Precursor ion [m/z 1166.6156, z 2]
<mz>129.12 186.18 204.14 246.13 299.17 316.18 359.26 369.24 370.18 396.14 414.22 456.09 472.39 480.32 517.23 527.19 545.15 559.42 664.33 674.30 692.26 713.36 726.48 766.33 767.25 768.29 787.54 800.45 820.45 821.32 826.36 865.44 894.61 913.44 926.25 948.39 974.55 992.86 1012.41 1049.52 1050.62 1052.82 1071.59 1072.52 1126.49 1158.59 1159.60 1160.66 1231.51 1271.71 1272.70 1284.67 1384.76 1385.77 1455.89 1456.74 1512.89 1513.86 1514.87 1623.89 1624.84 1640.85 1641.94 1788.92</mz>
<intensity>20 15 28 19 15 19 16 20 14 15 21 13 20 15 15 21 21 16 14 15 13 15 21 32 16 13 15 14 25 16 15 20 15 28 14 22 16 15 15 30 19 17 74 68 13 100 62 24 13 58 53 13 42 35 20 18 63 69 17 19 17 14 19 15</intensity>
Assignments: none
Likeliest peptide: no peptide assigned
Precursor neutral mass: 2331.217 Da

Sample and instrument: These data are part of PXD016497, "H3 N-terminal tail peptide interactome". Source species: Xenopus laevis. Sample details: material: egg extract; extract: biotinylated H3.3 N-terminal tail peptide pull-down, streptavidin beads. The proteins were cleaved with trypsin. Instrument: Orbitrap Fusion; fragmentation: HCD. Fragment masses are of low resolution, good to about 0.5 m/z.